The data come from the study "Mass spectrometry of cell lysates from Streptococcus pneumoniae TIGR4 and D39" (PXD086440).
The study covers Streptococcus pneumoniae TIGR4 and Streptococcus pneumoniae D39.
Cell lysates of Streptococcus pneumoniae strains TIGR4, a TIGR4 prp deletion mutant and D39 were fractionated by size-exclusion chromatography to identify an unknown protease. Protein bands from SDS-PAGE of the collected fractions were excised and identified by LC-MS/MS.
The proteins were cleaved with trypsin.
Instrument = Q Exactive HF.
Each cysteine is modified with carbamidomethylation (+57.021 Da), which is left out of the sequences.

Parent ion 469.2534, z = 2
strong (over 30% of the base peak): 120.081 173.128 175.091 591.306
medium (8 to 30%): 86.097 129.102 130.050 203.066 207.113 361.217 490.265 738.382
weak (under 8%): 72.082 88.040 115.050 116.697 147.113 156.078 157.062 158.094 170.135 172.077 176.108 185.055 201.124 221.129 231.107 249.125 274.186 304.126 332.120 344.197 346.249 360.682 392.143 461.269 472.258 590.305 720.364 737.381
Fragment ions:
  120.081 imm F
  173.128 a2
  129.102 y1-H2O
  86.097 imm L/I
  201.124 b2
  737.381 y6
  147.113 y1
  392.143 int(FED)
  88.040 imm D
  360.682 y6-NH3²⁺
  461.269 y4
  590.305 y5
  720.364 y6-NH3
  346.249 y3
Shortlist:
#1 SLFEDAKK (99%)
Precursor mass error: +0.6 ppm
Share of listed intensity explained: 47%
Bond coverage: 5 of 7